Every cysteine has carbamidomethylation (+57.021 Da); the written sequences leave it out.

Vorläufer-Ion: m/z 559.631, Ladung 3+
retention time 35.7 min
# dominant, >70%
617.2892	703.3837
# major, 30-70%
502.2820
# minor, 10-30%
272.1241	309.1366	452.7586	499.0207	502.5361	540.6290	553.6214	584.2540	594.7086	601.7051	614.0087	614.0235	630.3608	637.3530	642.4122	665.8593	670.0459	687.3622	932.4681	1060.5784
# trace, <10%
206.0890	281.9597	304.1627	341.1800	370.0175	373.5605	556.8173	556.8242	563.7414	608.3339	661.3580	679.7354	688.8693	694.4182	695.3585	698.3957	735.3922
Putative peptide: GDVFFRPIKPTDER
Certainty: uncertain
Ions assigned:
703.3837: y11^2
617.2892: y5
502.2820: y12^3
687.3622: b12^2
272.1241: b3
553.6214: precursor-18^3
304.1627: y2

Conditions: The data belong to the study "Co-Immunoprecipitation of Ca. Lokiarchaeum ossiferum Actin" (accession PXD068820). Source organism: Candidatus Lokiarchaeum ossiferum. Conditions of this sample: material: formaldehyde-crosslinked cell lysate; treatment: anti-Lokiactin antibody pull-down; extract: immunoprecipitation, on-bead digest. Digest: trypsin. Acquired on timsTOF HT.